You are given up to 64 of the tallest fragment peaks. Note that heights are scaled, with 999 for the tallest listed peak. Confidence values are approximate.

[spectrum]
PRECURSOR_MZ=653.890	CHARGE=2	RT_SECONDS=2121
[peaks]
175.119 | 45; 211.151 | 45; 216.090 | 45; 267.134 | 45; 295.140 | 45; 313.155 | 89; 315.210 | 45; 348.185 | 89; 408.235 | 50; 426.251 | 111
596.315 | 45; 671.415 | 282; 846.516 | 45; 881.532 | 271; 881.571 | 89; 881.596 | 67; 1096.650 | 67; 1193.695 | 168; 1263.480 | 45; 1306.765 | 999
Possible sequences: {"LPSQPLPIIGSGK": "99%"}
Modifications: none; Theoretical neutral mass: 1305.7656 Da; Taxon: Escherichia coli; Order taken from the database: S3-L6, P7-I8, G10-K13
Matched peaks:
m/z 295.140: int(PSQ-H2O)
m/z 313.155: int(PSQ)
m/z 348.185: y4
m/z 408.235: b4-H2O
m/z 671.415: y7
m/z 846.516: b8
m/z 1096.650: y11
m/z 1193.695: y12

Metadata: A mycobacterial DNA-binding protein with a long lysine-rich intrinsically disordered region was analysed for post-translational modifications by limited trypsin proteolysis. The native mycobacterial protein was compared with a recombinant version expressed in E. coli, which lacked the lysine methylation. Digestion enzyme: trypsin. The mass spectrometer was TripleTOF 5600.